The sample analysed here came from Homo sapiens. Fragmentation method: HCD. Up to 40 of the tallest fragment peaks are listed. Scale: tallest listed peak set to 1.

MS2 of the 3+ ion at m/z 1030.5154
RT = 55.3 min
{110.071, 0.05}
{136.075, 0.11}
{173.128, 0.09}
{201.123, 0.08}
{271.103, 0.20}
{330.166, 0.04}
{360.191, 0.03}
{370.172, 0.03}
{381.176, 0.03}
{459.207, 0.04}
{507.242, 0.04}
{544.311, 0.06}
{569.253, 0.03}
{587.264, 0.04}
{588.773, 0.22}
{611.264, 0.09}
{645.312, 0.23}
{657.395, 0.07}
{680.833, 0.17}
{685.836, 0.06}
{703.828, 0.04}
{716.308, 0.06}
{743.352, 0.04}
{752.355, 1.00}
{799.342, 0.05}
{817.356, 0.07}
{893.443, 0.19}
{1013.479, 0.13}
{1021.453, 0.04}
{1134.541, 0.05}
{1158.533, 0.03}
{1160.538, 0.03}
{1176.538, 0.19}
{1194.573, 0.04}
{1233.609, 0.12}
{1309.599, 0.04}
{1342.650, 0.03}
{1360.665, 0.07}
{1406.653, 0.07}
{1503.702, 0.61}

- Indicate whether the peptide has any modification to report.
  No.

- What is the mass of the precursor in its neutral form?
  The neutral mass is 3088.524 Da, from (m/z − 1.00728) × 3.

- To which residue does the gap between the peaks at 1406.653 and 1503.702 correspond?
  The distance between the peaks is 97.049, which fits the residue mass of proline (P), 97.053.

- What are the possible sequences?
  TVEEGAETPVYLALLPPDATEPQGQLVHD
Est. probability: 99%

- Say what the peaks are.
  Imm-H at 110.071; Imm-Y at 136.075; a2+ at 173.128; b2+ at 201.123; y2+ at 271.103; b3+ at 330.166; internal PVY at 360.191; y3+ at 370.172; internal PPDA at 381.176; b4+ at 459.207; internal PVYLA at 544.311; b6-H2O+ at 569.253; b6+ at 587.264; internal PPDATE at 611.264; internal PVYLAL at 657.395; y13++ at 703.828; b7+ at 716.308; y14-H2O++ at 743.352; y14++ at 752.355; b8-H2O+ at 799.342; b8+ at 817.356; y8+ at 893.443; b10+ at 1013.479; b11-H2O+ at 1158.533; b11+ at 1176.538; y11+ at 1194.573; y12+ at 1309.599; b13-H2O+ at 1342.650; b13+ at 1360.665; y13+ at 1406.653; y14+ at 1503.702

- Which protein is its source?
  Carbonyl reductase [NADPH] 3 (CBR3, O75828), residues 243 to 271.

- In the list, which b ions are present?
  b2, b3, b4, b6, b7, b8, b10, b11 and b13.

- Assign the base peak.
  m/z 752.355 corresponds to y14++, i.e. the last 14 residues (PPDATEPQGQLVHD), charge 2+.

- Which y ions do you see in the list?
  y2, y3, y8, y11, y12, y13 and y14.